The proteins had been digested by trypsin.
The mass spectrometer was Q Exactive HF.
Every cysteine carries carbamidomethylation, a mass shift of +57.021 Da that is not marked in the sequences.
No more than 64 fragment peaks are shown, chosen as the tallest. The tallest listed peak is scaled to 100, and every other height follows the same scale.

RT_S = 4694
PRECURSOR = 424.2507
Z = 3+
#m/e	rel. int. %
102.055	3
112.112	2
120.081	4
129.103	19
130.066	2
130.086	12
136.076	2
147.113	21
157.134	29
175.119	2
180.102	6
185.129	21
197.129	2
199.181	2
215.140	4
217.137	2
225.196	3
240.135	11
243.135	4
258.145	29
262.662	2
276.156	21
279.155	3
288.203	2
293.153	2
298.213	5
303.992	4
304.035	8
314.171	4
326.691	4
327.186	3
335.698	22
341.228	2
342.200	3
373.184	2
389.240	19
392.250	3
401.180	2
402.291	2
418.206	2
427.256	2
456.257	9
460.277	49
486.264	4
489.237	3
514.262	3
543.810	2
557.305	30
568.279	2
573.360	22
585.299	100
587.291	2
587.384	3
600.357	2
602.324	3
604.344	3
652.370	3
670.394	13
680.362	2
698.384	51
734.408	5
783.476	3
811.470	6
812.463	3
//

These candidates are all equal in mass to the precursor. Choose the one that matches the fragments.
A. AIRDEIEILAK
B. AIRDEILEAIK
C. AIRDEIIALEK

Choose C, AIRDEIIALEK.

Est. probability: 0.99
Fragment matches: {"b(5)+": 585.299, "b(6)+": 698.384, "y(4)+": 460.277, "a(5)+": 557.305, "a(2)+": 157.134, "y(2)-H2O+": 258.145, "y(5)+": 573.360, "y(2)+": 276.156, "b(2)+": 185.129, "y(1)+": 147.113, "y(3)+": 389.240, "y(1)-H2O+": 129.103, "a(6)+": 670.394, "y(1)-NH3+": 130.086, "b(4)+": 456.257, "b(7)+": 811.470, "int IIA": 298.213, "int ALE": 314.171, "int EI-CO": 215.140, "int EI": 243.135, "int IRDE": 514.262, "a(7)+": 783.476, "Imm-E": 102.055, "y(10)++": 600.357, "int RDE": 401.180, "b(5)++": 293.153, "b(3)+": 341.228, "b(5)-NH3+": 568.279, "y(9)++": 543.810, "y(2)-NH3++": 130.066, "int EIIA": 427.256}